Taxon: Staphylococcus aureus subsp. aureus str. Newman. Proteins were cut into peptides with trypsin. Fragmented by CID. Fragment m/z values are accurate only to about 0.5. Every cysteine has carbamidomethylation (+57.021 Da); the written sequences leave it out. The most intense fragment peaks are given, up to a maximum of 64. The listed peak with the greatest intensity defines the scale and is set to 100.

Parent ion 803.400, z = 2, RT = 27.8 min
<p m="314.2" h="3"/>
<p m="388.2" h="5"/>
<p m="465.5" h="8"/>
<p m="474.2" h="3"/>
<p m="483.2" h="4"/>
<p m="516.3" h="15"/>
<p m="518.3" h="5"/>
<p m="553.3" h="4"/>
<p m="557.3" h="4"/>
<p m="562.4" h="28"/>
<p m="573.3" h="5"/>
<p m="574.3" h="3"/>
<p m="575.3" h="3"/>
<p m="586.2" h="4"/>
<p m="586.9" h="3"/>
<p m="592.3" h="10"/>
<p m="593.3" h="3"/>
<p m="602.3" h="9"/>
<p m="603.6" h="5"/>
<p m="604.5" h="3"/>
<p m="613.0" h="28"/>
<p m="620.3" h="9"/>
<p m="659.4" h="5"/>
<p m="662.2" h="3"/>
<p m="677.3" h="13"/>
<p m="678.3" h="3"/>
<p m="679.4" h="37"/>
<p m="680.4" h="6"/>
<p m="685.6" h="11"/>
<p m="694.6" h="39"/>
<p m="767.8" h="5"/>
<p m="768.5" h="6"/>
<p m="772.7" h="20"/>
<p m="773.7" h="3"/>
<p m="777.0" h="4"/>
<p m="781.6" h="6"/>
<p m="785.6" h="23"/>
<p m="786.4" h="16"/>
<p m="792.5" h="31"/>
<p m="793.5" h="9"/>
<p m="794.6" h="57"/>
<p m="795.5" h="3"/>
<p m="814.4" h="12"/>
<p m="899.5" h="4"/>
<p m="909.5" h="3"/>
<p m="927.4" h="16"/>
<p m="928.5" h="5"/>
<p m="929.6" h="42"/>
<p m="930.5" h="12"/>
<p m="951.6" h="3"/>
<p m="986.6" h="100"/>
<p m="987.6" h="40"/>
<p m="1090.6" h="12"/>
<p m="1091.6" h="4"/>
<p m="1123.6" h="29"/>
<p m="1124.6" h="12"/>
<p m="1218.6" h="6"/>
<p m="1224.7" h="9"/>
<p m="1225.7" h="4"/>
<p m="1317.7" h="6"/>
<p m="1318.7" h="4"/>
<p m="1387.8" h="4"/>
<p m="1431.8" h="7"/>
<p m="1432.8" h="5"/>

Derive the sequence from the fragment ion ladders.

The neutral mass is 1604.785 Da for the 2+ precursor at m/z 803.400.

The y ladder begins at 19.018 (water plus a proton) and is read from the C-terminus:
y 388.2: +369.2 = unidentified residues
y 516.3: +128.1 = K/Q
y 679.4: +163.1 = Y
y 792.5: +113.1 = L/I
y 929.6: +137.1 = H
y 986.6: +57.0 = G
y 1123.6: +137.0 = H
y 1224.7: +101.1 = T
y 1387.8: +163.1 = Y
Delta (MH+ - last y): 218.0 = maybe A + F, or A + M(+15.99), or M + S; order not shown

Reading the b ions from the N-terminus, with a proton (1.007) as the start:
b 483.2: +482.2 = unidentified residues
b 620.3: +137.1 = H
b 677.3: +57.0 = G
b 814.4: +137.1 = H
b 927.4: +113.0 = L/I
b 1090.6: +163.2 = Y
b 1218.6: +128.0 = K/Q
b 1317.7: +99.1 = V
b 1431.8: +114.1 = N
Last b -> MH+ - H2O (whole peptide): 156.0 = R

Putting the steps together: {218.0}YTHGHLY(K/Q)VNR. This is not a full sequence. L is written for L/I.

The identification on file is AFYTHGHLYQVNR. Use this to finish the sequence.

- AF: calculated 218.106, observed 218.0
The peptide's calculated mass is 1604.785 Da.

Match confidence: 0.99
Identified fragments: 388.2 y3+ +VNR; 516.3 y4+ +Q; 679.4 y5+ +Y; 792.5 y6+ +L; 929.6 y7+ +H; 465.5 y7++; 986.6 y8+ +G; 1123.6 y9+ +H; 562.4 y9++; 1224.7 y10+ +T; 613.0 y10++; 1387.8 y11+ +Y; 694.6 y11++; 483.2 b4+; 620.3 b5+ +H; 677.3 b6+ +G; 814.4 b7+ +H; 927.4 b8+ +L; 1090.6 b9+ +Y; 1218.6 b10+ +Q; 1317.7 b11+ +V; 1431.8 b12+ +N; 685.6 y11-H2O++; 602.3 b5-H2O+; 909.5 b8-H2O+; 592.3 a5+; 899.5 a8+; 794.6 precursor-H2O++; 678.3 b6+ 13C; 680.4 y5+ 13C; 793.5 y6+ 13C; 928.5 b8+ 13C; 930.5 y7+ 13C; 987.6 y8+ 13C; 1091.6 b9+ 13C; 1124.6 y9+ 13C; 1225.7 y10+ 13C; 1318.7 b11+ 13C; 1432.8 b12+ 13C